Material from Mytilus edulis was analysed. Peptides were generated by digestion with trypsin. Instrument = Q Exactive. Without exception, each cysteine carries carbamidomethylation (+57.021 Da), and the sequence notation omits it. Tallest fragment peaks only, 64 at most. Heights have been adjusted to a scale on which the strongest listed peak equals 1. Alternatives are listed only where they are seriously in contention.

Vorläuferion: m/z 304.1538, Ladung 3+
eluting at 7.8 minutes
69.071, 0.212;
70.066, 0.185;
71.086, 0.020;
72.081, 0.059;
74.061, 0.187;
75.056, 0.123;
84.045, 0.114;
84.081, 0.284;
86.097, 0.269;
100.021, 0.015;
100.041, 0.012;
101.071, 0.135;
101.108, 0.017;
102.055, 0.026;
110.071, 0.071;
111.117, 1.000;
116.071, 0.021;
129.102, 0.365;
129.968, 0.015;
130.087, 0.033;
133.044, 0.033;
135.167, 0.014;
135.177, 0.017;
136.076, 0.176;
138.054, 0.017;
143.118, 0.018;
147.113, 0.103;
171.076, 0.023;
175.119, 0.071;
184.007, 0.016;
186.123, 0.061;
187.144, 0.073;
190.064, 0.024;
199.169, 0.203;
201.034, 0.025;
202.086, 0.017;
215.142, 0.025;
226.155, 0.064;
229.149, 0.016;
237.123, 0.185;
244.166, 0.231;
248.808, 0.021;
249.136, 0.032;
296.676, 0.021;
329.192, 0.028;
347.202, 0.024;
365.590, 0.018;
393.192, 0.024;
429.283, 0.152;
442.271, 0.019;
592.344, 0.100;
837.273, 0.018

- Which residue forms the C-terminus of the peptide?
  It is lysine (K).

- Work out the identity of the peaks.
  y1+ +K = 147.113, y1++ = 74.061, y2+ +P = 244.166, y4+ +GK = 429.283, y4++ = 215.142, y5+ +Y = 592.344, y5++ = 296.676, y6++ +T = 347.202, y1-H2O+ = 129.102, y1-NH3+ = 130.087, y2-H2O+ = 226.155, a2+ = 190.064, immonium P = 70.066, immonium K-NH3 = 84.081, immonium K = 101.108, immonium C(cam) = 133.044, immonium Y = 136.076

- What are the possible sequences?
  {"GCTYGKPK": "confident, 99%"}

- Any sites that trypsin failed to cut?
  Missed sites: 0.

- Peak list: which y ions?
  y1, y2, y4, y5 and y6.